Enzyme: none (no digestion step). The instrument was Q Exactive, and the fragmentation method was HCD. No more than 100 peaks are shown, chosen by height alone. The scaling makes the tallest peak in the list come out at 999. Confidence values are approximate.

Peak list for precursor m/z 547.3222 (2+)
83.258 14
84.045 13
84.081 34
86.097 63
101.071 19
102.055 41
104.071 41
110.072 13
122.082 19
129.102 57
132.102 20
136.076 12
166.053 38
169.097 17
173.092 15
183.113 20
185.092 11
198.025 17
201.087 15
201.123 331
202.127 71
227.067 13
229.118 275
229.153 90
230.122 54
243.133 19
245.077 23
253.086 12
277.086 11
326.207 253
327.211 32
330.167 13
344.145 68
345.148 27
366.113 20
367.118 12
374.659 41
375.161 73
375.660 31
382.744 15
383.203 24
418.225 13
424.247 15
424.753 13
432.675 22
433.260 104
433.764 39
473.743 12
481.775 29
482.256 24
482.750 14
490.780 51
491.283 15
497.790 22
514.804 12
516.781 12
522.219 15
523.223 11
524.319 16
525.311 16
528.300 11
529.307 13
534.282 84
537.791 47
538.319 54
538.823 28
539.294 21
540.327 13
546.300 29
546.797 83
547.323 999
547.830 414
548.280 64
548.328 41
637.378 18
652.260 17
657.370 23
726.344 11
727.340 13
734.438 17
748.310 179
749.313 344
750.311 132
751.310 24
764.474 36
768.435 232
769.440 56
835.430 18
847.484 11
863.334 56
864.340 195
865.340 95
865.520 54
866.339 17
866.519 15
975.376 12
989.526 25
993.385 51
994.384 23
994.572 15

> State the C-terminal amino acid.
Leucine or isoleucine, L/I.

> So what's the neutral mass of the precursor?
1092.630 Da, found by subtracting 1.00728 from the m/z and multiplying the difference by 2.

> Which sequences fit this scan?
VETPRGKPPL (99%)

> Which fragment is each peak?
84.045 -> immonium E-H2O, 84.081 -> immonium K-NH3, 86.097 -> immonium L/I, 102.055 -> immonium E, 132.102 -> y_1, 201.123 -> a_2, 202.127 -> a_2 isotope, 229.118 -> b_2, 229.153 -> y_2, 230.122 -> b_2 isotope, 326.207 -> y_3, 327.211 -> y_3 isotope, 330.167 -> b_3, 382.744 -> y_7^2, 424.247 -> b_8-H2O^2, 424.753 -> b_8-H2O^2 isotope, 433.260 -> y_8^2, 433.764 -> y_8^2 isotope, 481.775 -> b_9^2, 497.790 -> y_9^2, 538.319 -> parent-H2O^2, 538.823 -> parent-H2O^2 isotope, 547.323 -> parent^2, 764.474 -> y_7, 768.435 -> b_7, 769.440 -> b_7 isotope, 847.484 -> b_8-H2O, 865.520 -> y_8, 866.519 -> y_8 isotope, 994.572 -> y_9

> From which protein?
Heme oxygenase 1 (HMOX1, P09601), residues 250 to 259.

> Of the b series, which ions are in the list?
b2, b3, b7 and b9.

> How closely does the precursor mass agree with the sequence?
Taking 547.3218 as the calculated m/z, the error equals +0.6 ppm.

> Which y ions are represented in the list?
y1, y2, y3, y7, y8 and y9.